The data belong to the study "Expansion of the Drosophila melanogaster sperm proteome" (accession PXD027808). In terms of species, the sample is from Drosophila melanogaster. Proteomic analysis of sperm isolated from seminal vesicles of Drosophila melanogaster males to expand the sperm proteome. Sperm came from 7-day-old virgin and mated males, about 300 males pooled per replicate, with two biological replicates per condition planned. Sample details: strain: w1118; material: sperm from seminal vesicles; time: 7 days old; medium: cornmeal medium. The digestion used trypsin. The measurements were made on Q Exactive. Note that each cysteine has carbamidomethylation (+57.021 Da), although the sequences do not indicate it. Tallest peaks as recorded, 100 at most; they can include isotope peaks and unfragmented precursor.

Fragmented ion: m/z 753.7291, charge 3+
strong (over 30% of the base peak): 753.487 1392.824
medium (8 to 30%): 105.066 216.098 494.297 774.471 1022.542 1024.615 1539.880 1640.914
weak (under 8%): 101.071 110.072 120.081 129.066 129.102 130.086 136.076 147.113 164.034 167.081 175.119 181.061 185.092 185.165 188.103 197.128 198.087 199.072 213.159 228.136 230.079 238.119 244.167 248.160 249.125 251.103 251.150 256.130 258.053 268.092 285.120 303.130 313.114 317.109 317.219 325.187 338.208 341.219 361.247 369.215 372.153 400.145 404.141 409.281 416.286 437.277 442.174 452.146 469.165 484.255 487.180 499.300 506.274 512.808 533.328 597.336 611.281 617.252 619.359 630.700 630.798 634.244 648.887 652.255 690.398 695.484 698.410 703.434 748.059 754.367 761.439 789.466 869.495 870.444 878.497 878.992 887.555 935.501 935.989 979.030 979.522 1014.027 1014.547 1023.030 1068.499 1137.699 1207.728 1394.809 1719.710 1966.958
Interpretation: SQSSNDTFPSAIHIAVATALTK
Confidence in the match: 90%
Lower-ranked matches: none
Mods: none; Mass error: +5.0 ppm; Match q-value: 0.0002; From protein: fumarate hydratase (Fum3, Q9VTI5); Residues: 145-166; Observed mass: 2258.165 Da; Order not fixed by the main ion series: S1-Q2, P9-A11, V16-A17, T18-A19
Assignments: 101.071 immonium Q, 110.072 immonium H, 120.081 immonium F, 129.102 y(1)-18, 130.086 y(1)-17, 147.113 y(1), 167.081 internal PS-18, 185.092 internal PS, 188.103 a(2), 198.087 b(2)-18, 199.072 b(2)-17, 216.098 b(2), 230.079 internal ND, 238.119 internal PSA-18, 248.160 y(2), 249.125 internal TF, 251.150 internal IH, 256.130 internal PSA, 285.120 b(3)-18, 303.130 b(3), 317.109 internal SND, 361.247 y(3), 369.215 internal PSAI, 372.153 b(4)-18, 404.141 internal SSND, 487.180 b(5)-17, 506.274 internal PSAIH, 512.808 y(10)^2+, 533.328 y(5), 619.359 internal PSAIHI, 703.434 y(7), 748.059 parent-17^3+, 761.439 y(15)-18^2+, 774.471 y(8), 878.497 y(17)^2+, 878.992 y(17)^2+ 13C, 887.555 y(9), 935.501 y(18)^2+, 979.030 y(19)^2+, 1014.027 y(20)-17^2+, 1022.542 y(20)^2+, 1024.615 y(10), 1137.699 y(11), 1392.824 y(14), 1539.880 y(15), 1640.914 y(16)